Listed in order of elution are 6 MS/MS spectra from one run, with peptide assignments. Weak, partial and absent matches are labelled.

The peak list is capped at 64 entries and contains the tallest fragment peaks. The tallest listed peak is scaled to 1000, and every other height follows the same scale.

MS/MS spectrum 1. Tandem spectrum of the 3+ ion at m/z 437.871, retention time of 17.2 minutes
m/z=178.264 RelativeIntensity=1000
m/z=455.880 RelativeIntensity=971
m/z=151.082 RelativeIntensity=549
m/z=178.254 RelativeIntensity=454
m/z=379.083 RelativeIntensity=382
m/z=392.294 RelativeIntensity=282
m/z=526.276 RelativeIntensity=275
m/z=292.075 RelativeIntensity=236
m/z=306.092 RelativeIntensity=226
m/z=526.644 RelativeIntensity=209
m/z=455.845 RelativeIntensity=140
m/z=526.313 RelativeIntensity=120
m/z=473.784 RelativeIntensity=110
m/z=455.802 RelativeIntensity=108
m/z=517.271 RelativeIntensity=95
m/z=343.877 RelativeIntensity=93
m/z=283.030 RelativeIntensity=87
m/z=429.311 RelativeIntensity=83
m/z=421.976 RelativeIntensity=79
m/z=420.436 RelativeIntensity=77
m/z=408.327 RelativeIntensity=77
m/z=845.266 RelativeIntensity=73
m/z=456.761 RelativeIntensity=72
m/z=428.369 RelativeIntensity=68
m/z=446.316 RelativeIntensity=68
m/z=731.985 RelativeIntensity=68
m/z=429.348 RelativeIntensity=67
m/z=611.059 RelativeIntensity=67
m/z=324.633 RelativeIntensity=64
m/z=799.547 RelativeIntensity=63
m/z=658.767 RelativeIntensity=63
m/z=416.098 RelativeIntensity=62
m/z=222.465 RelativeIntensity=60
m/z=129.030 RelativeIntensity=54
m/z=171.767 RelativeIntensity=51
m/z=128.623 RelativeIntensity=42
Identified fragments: no assignments
Peptide matches: no confident match
Neutral mass: 1310.591 Da

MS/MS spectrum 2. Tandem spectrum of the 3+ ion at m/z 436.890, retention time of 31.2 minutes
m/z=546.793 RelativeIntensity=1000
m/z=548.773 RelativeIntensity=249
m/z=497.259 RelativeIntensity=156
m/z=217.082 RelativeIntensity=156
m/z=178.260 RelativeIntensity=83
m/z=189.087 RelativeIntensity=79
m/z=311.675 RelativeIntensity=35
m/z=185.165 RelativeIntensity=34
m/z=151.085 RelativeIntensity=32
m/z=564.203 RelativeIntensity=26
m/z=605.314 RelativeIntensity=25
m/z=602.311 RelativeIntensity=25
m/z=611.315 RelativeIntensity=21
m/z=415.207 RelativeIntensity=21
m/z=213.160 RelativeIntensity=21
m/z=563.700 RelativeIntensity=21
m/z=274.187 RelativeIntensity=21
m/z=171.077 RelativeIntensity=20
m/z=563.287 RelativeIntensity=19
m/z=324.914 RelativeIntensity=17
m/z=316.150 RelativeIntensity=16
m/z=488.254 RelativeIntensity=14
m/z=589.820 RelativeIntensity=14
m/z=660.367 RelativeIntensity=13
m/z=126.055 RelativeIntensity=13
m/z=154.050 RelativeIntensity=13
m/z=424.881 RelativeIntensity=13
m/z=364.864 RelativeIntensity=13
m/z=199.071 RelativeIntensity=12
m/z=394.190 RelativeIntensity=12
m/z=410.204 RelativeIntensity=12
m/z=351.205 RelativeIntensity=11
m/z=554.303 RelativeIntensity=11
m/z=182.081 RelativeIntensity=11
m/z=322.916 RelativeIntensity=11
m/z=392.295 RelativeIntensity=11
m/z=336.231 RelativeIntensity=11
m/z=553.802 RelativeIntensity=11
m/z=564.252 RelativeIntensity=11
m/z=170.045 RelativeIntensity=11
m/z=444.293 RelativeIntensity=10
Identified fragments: 182.081 -> y1 +Y, 311.675 -> y4++ +QRR, 497.259 -> y7++ +ELE, 546.793 -> y8++ +V, 364.864 -> y8+++, 611.315 -> y9++ +E, 217.082 -> b2 +SE, 316.150 -> b3 +V, 605.314 -> y4-NH3, 488.254 -> y7-H2O++, 602.311 -> y9-H2O++, 199.071 -> b2-H2O, 189.087 -> a2
Peptide matches: {"SEVELEQRRY": "95%"}
Mods: none; Chemical formula: C55H89N17O20; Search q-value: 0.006; Source protein: RNA exonuclease 1 homolog (REXO1, Q8N1G1); Residues: 100-109; Neutral mass: 1307.648 Da

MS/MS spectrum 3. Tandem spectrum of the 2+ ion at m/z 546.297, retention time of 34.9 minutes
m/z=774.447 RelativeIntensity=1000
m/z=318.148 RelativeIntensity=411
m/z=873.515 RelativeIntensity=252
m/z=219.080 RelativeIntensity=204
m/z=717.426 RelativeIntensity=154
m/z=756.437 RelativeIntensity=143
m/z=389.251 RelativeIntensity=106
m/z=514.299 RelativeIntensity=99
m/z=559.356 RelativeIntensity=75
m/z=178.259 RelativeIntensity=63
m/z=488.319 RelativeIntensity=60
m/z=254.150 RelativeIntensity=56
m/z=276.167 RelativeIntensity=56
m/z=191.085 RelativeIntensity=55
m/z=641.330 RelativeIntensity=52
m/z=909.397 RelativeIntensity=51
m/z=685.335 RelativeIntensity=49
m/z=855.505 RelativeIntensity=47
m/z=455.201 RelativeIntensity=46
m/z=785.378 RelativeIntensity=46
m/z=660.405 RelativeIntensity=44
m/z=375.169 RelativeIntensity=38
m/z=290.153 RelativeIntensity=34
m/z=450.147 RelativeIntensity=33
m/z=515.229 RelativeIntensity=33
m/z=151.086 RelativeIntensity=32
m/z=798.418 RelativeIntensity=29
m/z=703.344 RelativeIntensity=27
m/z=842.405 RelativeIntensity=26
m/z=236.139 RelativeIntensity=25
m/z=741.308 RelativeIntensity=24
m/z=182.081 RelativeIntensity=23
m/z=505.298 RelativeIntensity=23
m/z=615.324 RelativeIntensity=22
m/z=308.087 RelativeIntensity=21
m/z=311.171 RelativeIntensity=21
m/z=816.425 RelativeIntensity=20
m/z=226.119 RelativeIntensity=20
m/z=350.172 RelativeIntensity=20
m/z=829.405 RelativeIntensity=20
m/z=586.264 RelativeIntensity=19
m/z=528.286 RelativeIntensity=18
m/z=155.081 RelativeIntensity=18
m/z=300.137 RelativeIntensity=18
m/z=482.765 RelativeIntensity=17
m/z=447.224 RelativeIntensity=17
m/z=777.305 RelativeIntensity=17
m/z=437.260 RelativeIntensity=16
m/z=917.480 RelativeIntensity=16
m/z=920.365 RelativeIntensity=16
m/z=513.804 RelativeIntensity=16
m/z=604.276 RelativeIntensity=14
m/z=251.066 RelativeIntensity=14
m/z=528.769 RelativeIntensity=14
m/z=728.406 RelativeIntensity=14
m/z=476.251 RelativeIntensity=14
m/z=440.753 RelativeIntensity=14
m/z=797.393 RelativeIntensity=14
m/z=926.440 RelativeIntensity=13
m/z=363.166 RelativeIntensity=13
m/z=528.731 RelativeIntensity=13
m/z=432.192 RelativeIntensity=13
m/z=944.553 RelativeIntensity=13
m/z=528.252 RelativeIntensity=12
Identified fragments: 276.167 -> y2 +TR, 389.251 -> y3 +L, 873.515 -> y7, 437.260 -> y7++, 944.553 -> y8 +A, 219.080 -> b2 +M(+15.99)A, 703.344 -> b6, 816.425 -> b7 +L, 917.480 -> b8 +T, 855.505 -> y7-H2O, 155.081 -> b2-CH4SO, 685.335 -> b6-H2O, 798.418 -> b7-H2O, 191.085 -> a2, 514.299 -> precursor-CH4SO++
Peptide matches: {"M(+15.99)AENIKLTR": "95%"}
Mods: oxidation on M1; Chemical formula: C45H82N14O15S; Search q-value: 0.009; Source protein: Sister chromatid cohesion protein PDS5 homolog A (PDS5A, Q29RF7); Residues: 1053-1061; Neutral mass: 1090.579 Da

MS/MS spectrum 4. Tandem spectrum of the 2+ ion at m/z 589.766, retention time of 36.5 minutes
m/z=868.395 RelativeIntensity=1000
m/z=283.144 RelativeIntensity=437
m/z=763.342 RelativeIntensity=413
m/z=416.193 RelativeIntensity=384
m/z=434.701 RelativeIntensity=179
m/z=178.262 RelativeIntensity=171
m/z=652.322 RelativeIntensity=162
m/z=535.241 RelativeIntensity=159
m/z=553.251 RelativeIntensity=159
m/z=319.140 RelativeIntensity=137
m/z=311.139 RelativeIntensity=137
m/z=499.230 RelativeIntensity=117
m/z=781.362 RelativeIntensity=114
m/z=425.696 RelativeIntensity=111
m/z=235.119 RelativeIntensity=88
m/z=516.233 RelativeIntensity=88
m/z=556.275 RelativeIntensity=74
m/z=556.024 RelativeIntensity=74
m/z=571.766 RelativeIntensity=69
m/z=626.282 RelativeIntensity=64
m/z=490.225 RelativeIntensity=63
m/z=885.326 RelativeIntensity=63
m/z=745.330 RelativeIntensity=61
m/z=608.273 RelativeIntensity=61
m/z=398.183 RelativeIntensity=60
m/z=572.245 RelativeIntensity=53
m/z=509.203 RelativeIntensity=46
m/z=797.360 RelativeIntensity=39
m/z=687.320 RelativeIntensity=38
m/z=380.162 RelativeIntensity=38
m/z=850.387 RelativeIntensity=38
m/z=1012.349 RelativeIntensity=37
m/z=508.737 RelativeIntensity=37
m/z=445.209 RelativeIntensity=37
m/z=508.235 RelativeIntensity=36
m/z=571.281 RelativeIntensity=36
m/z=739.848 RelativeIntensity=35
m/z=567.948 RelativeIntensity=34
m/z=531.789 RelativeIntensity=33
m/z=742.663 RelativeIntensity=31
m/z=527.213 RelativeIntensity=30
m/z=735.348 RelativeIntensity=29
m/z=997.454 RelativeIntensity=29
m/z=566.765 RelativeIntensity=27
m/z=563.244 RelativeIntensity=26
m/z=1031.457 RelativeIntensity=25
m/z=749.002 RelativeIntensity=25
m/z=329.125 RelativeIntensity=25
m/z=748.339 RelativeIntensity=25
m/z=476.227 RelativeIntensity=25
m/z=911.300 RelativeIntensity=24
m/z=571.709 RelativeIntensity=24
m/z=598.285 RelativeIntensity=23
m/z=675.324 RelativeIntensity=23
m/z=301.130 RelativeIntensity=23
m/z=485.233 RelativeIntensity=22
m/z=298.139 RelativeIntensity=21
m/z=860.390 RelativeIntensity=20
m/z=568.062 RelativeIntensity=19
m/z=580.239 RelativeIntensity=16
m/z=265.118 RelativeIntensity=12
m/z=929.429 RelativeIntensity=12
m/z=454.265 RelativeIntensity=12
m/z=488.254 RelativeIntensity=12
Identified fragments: 319.140 -> y2 +HY, 416.193 -> y3 +P, 553.251 -> y4 +H, 652.322 -> y5 +V, 781.362 -> y6 +E, 868.395 -> y7 +S, 434.701 -> y7++, 1031.457 -> y8 +Y, 516.233 -> y8++, 311.139 -> b2 +FY, 527.213 -> b4 +SE, 626.282 -> b5 +V, 763.342 -> b6 +H, 860.390 -> b7 +P, 997.454 -> b8 +H, 499.230 -> b8++, 301.130 -> y2-H2O, 398.183 -> y3-H2O, 535.241 -> y4-H2O, 850.387 -> y7-H2O, 425.696 -> y7-H2O++, 380.162 -> b3-H2O, 509.203 -> b4-H2O, 608.273 -> b5-H2O, 745.330 -> b6-H2O, 490.225 -> b8-H2O++, 283.144 -> a2, 598.285 -> a5, 735.348 -> a6, 235.119 -> internal-HP
Peptide matches: {"FYSEVHPHY": "99%"}
Mods: none; Chemical formula: C57H71N13O15; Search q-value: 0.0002; Source protein: ADP-dependent glucokinase (ADPGK, Q9BRR6); Residues: 489-497; Neutral mass: 1177.517 Da

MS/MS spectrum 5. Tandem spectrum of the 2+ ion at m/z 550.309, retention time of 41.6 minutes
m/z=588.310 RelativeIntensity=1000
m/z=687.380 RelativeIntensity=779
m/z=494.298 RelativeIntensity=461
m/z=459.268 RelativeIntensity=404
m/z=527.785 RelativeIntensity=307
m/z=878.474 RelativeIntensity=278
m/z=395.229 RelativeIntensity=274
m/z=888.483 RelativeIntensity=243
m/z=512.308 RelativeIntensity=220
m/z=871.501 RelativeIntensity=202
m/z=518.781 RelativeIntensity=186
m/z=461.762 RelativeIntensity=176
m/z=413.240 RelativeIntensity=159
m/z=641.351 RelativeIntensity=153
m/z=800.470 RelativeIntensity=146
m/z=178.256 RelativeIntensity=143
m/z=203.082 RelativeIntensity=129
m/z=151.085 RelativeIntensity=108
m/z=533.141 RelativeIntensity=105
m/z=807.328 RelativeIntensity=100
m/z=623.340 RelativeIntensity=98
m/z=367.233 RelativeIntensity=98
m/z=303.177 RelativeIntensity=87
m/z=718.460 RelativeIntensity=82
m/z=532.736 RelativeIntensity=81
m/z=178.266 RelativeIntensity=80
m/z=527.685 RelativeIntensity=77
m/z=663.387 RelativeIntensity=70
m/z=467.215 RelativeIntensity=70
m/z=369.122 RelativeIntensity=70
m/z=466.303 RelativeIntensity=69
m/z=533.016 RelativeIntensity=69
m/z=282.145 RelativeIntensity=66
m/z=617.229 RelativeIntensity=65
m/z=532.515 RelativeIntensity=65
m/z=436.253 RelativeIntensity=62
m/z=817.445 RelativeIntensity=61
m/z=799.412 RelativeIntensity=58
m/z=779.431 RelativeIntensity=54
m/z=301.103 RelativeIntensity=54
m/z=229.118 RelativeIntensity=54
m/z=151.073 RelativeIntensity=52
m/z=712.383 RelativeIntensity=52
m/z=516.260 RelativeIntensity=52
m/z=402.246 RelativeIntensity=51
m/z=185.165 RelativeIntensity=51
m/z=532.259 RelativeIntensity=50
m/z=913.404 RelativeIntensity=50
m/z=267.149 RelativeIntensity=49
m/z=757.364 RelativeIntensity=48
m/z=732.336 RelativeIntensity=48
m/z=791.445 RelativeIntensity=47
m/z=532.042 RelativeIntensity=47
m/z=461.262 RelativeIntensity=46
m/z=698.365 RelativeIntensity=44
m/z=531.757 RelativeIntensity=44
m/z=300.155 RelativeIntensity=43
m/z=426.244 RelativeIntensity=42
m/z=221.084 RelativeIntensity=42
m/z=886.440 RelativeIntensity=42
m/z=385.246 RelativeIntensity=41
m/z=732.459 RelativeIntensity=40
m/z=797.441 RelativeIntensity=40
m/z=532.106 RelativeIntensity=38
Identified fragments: 303.177 -> y2 +QR, 402.246 -> y3 +V, 459.268 -> y4 +G, 588.310 -> y5 +E, 687.380 -> y6 +V, 800.470 -> y7 +L, 871.501 -> y8 +A, 436.253 -> y8++, 229.118 -> b2 +EV, 300.155 -> b3 +A, 413.240 -> b4 +L, 512.308 -> b5 +V, 641.351 -> b6 +E, 797.441 -> b8 +GV, 282.145 -> b3-H2O, 395.229 -> b4-H2O, 494.298 -> b5-H2O, 623.340 -> b6-H2O, 779.431 -> b8-H2O, 385.246 -> a4
Peptide matches: {"EVALVEGVQR": "99%"}
Mods: none; Chemical formula: C47H82N14O16; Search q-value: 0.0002; Source protein: Phospholipid-transporting ATPase IH (ATP11A, P98196); Residues: 511-520; Neutral mass: 1098.603 Da

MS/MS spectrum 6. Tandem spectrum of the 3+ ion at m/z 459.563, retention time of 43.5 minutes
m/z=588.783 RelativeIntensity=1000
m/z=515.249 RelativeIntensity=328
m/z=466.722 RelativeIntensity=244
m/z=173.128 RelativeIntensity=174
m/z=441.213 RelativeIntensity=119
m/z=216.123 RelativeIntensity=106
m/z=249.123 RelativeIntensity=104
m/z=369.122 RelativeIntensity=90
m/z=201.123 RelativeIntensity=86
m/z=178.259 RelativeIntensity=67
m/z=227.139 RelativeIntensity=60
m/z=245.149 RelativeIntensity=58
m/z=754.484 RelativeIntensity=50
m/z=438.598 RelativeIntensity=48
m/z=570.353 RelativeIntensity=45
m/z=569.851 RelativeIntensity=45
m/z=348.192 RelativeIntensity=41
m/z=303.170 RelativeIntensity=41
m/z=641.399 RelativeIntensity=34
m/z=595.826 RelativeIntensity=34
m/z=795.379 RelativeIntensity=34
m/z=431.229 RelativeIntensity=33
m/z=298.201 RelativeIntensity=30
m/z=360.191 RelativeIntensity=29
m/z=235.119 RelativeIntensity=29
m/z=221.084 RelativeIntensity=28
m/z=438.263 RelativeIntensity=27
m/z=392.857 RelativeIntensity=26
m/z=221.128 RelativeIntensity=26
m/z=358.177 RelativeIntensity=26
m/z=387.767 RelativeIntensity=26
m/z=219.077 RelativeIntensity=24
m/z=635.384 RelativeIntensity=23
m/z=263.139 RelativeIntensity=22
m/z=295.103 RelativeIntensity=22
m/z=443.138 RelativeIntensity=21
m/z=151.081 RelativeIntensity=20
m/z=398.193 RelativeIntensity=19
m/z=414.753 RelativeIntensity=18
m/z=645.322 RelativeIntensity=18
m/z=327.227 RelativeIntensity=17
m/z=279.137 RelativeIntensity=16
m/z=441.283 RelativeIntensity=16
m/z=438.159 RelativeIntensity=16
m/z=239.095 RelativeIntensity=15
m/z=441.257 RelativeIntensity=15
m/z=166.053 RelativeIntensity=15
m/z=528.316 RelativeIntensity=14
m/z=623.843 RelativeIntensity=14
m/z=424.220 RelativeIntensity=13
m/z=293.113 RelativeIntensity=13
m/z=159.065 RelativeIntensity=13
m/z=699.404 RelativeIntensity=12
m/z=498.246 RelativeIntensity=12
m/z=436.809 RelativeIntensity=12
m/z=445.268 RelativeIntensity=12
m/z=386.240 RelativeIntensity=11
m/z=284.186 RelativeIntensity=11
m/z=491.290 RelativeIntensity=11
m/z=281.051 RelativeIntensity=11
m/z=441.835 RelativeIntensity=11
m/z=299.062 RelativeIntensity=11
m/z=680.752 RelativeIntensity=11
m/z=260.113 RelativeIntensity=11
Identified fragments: 795.379 -> y6, 398.193 -> y6++, 466.722 -> y7++ +H, 515.249 -> y8++ +P, 588.783 -> y9++ +F, 392.857 -> y9+++, 645.322 -> y10++ +L, 201.123 -> b2 +SL, 348.192 -> b3 +F, 293.113 -> y2-H2O, 173.128 -> a2, 235.119 -> internal-PH
Peptide matches: {"SLFPHPHIHEY": "99%"}
Mods: none; Chemical formula: C66H89N17O16; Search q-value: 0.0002; Source protein: FHF complex subunit HOOK interacting protein 2A (FHIP2A, Q5W0V3); Residues: 665-675; Neutral mass: 1375.667 Da

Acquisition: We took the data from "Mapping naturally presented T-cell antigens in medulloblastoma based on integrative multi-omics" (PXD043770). The sample comes from Homo sapiens. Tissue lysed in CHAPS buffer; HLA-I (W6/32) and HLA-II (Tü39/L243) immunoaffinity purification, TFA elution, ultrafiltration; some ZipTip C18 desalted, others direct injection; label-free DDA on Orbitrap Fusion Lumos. Sample details: material: brain tumor tissue; clinical group: medulloblastoma; extract: HLA class I immunoprecipitation (W6/32). Which protease was used? None; the peptides were measured undigested. Instrument = Orbitrap Fusion Lumos; fragmentation = CID.